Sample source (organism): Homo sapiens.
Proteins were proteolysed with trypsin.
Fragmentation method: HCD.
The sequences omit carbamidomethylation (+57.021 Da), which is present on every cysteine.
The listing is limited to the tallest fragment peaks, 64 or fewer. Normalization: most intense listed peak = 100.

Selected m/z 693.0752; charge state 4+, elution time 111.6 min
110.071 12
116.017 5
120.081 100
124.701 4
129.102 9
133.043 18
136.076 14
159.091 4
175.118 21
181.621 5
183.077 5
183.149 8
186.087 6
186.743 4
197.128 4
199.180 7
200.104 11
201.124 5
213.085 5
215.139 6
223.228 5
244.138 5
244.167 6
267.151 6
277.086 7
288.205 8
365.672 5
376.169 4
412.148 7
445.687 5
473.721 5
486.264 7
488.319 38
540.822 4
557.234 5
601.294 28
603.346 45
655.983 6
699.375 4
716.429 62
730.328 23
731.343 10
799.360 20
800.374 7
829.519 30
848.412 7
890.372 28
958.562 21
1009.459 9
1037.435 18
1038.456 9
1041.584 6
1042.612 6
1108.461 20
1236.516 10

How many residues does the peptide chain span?
A total of 23 residues.

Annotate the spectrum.
- 175.118: y(1) +R
- 288.205: y(2) +I
- 488.319: y(4) +SL
- 603.346: y(5) +D
- 716.429: y(6) +L
- 829.519: y(7) +I
- 958.562: y(8) +E
- 244.138: b(2) +SR
- 486.264: b(4) +EL
- 601.294: b(5) +D
- 730.328: b(6) +E
- 365.672: b(6) 2+
- 890.372: b(7) +C
- 445.687: b(7) 2+
- 1037.435: b(8) +F
- 1108.461: b(9) +A
- 1236.516: b(10) +Q
- 186.087: internal AN
- 200.104: internal AQ
- 201.124: internal SL
- 277.086: internal M[Oxidation]E
- 120.081: F immonium
- 133.043: C(cam) immonium

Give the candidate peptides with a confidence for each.
SRELDECFAQANDQM[Oxidation]EILDSLIR [near certain, 99%]

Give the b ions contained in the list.
b2, b4, b5, b6, b7, b8, b9 and b10.

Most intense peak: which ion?
Ion F immonium is the peak at m/z 120.081: the immonium ion of phenylalanine.

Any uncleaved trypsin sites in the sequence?
Cleavage did not occur after R2; the total is 1.

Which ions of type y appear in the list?
y1, y2, y4, y5, y6, y7 and y8.